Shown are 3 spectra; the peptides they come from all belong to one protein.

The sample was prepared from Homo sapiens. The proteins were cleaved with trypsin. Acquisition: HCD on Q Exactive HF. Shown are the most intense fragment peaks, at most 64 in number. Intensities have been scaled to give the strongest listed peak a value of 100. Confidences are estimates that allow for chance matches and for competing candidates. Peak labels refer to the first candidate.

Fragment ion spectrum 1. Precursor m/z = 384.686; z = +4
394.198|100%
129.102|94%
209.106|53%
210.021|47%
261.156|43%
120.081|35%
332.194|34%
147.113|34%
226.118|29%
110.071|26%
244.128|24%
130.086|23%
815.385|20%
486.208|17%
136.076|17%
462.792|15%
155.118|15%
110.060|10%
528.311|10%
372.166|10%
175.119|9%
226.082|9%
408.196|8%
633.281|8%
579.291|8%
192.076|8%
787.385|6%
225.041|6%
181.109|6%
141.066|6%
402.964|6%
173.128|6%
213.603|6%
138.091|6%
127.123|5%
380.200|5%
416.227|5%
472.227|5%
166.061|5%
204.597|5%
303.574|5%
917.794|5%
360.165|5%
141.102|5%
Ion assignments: 147.113 (y1 +K), 261.156 (y2 +N), 332.194 (y3 +A), 209.106 (b2 +AH), 372.166 (b3 +Y), 486.208 (b5 +GG), 633.281 (b6 +F), 129.102 (y1-H2O), 130.086 (y1-NH3), 244.128 (y2-NH3), 815.385 (b8-H2O), 408.196 (b8-H2O++), 472.227 (b9-H2O++), 181.109 (a2), 110.071 (H immonium), 120.081 (F immonium), 136.076 (Y immonium)
Peptide: AHYGGFTVQNEANK [99%]

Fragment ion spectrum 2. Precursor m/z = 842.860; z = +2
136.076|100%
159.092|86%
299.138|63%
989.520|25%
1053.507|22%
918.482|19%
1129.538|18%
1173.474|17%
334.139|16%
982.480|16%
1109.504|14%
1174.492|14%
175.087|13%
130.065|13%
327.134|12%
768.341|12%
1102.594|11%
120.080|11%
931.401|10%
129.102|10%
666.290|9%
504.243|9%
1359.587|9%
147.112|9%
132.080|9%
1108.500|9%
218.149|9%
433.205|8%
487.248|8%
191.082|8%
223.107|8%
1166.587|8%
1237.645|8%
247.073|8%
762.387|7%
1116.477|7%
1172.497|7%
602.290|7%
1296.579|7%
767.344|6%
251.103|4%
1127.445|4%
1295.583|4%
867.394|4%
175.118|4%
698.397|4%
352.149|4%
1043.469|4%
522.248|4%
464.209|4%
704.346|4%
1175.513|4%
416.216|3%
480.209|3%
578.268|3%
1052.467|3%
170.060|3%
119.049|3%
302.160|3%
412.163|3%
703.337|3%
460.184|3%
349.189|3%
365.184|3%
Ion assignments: 147.112 (y1 +K), 218.149 (y2 +A), 365.184 (y3 +M(ox)), 480.209 (y4 +D), 666.290 (y5 +W), 767.344 (y6 +T), 1172.497 (y10), 327.134 (b2 +YY), 129.102 (y1-H2O), 416.216 (y4-CH4SO), 602.290 (y5-CH4SO), 703.337 (y6-CH4SO), 1108.500 (y10-CH4SO), 299.138 (a2), 136.076 (Y immonium), 159.092 (W immonium)
Peptide: YYWGGQYTWDM(ox)AK [99%]

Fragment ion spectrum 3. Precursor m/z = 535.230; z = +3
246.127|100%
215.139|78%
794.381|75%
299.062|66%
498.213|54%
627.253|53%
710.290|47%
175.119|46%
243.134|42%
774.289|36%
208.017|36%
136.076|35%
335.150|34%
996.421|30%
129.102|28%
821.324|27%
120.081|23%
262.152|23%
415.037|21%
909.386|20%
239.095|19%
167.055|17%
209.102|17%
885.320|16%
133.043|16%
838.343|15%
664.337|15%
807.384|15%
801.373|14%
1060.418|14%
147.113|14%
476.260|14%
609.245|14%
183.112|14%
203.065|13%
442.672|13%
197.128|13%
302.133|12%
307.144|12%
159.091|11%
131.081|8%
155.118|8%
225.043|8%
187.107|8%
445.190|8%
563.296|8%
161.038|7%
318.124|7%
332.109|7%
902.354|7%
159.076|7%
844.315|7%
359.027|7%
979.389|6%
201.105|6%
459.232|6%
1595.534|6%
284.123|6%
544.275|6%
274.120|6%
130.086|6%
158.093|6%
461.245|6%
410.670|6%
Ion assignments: 175.119 (y1 +R), 335.150 (y2 +C(cam)), 498.213 (y3 +Y), 627.253 (y4 +E), 774.289 (y5 +M(ox)), 902.354 (y6 +Q), 1060.418 (y8 +SA), 243.134 (b2 +LE), 445.190 (b4 +SD), 158.093 (y1-NH3), 318.124 (y2-NH3), 609.245 (y4-H2O), 710.290 (y5-CH4SO), 885.320 (y6-NH3), 442.672 (y6-H2O++), 909.386 (y7-CH4SO), 996.421 (y8-CH4SO), 215.139 (a2), 284.123 (int SDV-H2O), 302.133 (int SDV), 332.109 (int ESD), 133.043 (C(cam) immonium), 136.076 (Y immonium)
Peptide: LESDVSAQM(ox)EYC(cam)R [99%]

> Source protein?
Fibrinogen beta chain (FGB, P02675).

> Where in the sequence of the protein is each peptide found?
LESDVSAQMEYCR (212-224), AHYGGFTVQNEANK (354-367), YYWGGQYTWDMAK (446-458).

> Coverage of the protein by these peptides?
Out of 491 residues, 40; that is 8%.